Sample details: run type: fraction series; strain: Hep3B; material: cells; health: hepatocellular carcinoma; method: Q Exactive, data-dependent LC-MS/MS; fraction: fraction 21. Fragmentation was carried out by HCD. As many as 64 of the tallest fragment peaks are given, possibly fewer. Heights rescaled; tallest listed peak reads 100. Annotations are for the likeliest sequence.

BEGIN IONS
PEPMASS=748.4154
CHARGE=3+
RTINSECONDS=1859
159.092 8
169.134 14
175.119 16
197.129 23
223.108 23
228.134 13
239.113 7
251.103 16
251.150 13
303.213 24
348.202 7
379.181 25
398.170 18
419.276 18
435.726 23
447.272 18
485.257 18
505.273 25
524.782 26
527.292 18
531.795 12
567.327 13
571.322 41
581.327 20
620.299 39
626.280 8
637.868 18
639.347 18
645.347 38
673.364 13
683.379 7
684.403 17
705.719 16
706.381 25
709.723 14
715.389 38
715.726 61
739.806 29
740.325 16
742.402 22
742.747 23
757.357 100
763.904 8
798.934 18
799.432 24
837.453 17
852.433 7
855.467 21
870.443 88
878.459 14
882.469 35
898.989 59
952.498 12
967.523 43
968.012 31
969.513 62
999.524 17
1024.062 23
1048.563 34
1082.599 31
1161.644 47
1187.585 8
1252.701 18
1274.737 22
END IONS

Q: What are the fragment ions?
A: [(303.213, "y2 +RK"), (505.273, "y4 +SD"), (620.299, "y5 +D"), (757.357, "y6 +H"), (379.181, "y6(2+)"), (870.443, "y7 +L"), (435.726, "y7(2+)"), (969.513, "y8 +V"), (485.257, "y8(2+)"), (1082.599, "y9 +L"), (1252.701, "y11 +GL"), (798.934, "y14(2+) +AC[+57.0215]L"), (855.467, "y15(2+) +L"), (898.989, "y16(2+) +S"), (967.523, "y17(2+) +H"), (645.347, "y17(3+)"), (1024.062, "y18(2+) +L"), (715.389, "y19(3+) +P"), (197.129, "b2 +VP"), (447.272, "b4 +LH"), (878.459, "b8"), (1048.563, "b10 +LG"), (524.782, "b10(2+)"), (1161.644, "b11 +L"), (581.327, "b11(2+)"), (1274.737, "b12 +L"), (637.868, "b12(2+)"), (740.325, "y6-17"), (852.433, "y7-18"), (169.134, "a2"), (419.276, "a4"), (742.747, "p-17(3+)"), (251.150, "internal-LH"), (348.202, "internal-PLH"), (715.726, "y19(3+) iso1"), (799.432, "y14(2+) iso1")]

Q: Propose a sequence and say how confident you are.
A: VPLHSLAC[+57.0215]LGLLVLHDSDRK
Confidence: 99%